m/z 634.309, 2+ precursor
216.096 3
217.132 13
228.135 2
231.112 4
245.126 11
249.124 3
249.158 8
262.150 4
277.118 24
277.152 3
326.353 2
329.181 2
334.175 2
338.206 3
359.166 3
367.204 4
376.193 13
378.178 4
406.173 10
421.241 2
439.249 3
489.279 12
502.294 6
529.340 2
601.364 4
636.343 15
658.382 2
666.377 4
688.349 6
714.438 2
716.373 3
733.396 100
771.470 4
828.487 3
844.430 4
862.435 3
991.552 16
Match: (pyro)-QFFEPFINSR
Confidence: 99%
Lower-ranked matches: nothing close
Mods: cyclisation to pyroglutamate on the N-terminus; Explained intensity: 71%; Protein match: Phycobiliprotein ApcE (apcE, O68973); Neutral mass: 1266.603 Da
Peak assignments:
228.135 → IN internal
231.112 → a2
245.126 → y2-NH3
249.124 → FE-CO internal
262.150 → y2
277.118 → FE internal
359.166 → y3-NH3
367.204 → y6 2+
376.193 → y3
378.178 → a3
406.173 → b3
489.279 → y4
636.343 → y5
716.373 → y6-NH3
733.396 → y6
844.430 → y7-H2O
862.435 → y7

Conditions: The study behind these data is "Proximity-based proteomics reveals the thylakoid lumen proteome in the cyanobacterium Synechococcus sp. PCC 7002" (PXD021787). Species in the dataset: Synechococcus sp. and Picosynechococcus sp. PCC 7002. Recorded for this sample: strain: PCC 7002; material: cells; medium: A+ medium, 37 °C, continuous light; treatment: biotin-phenol 2.5 mM 30 min then H2O2 10 mM 1 min (APEX2 labelling); extract: streptavidin enrichment of biotinylated proteins, on-bead trypsin digest. Digestion: trypsin. Source instrument: Q Exactive HF-X. The peak lists were processed by MaxQuant, which moves fragments of known charge to their 1+ m/z.